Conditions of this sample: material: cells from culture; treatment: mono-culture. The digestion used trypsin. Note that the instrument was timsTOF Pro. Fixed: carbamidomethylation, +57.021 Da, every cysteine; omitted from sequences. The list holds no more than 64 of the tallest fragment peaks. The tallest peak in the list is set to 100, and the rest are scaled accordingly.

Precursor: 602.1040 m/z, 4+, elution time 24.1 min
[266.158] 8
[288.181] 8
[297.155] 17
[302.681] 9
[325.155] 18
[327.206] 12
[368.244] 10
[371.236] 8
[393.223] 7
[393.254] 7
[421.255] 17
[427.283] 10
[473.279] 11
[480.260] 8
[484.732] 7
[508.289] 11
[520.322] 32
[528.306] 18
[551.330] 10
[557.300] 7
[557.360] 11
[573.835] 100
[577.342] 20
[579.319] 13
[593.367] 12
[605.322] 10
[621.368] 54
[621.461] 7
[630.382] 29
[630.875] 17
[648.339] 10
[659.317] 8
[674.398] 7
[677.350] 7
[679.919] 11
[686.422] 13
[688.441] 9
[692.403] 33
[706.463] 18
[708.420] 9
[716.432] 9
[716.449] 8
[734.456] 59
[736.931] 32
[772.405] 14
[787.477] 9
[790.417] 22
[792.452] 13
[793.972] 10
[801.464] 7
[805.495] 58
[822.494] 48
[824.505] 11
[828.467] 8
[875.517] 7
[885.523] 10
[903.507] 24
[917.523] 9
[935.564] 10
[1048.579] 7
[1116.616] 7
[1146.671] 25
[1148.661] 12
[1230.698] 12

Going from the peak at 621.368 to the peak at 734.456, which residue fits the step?
The gap equals 113.088 and corresponds to leucine or isoleucine (L/I), which has a residue mass of 113.084.

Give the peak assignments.
y5 = 557.360 | y7 +HQ = 822.494 | y8 +I = 935.564 | y12++ = 679.919 | y13++ +G = 708.420 | y14++ +G = 736.931 | b4 = 421.255 | b5 +V = 520.322 | b6 +T = 621.368 | b7 +I = 734.456 | b8 +A = 805.495 | b12 = 1146.671 | b12++ = 573.835 | b13++ +L = 630.382 | b16++ +PNI = 792.452 | b7-H2O = 716.449 | b8-H2O = 787.477 | a7 = 706.463

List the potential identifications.
LLGHVTIAQGGVLPNIHQSLLPK
P(correct): 0.99

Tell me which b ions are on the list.
b4, b5, b6, b7, b8, b12, b13 and b16.

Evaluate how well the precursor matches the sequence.
Calc. m/z 602.1061, error -3.6 ppm.

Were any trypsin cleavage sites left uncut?
Missed cleavages: none.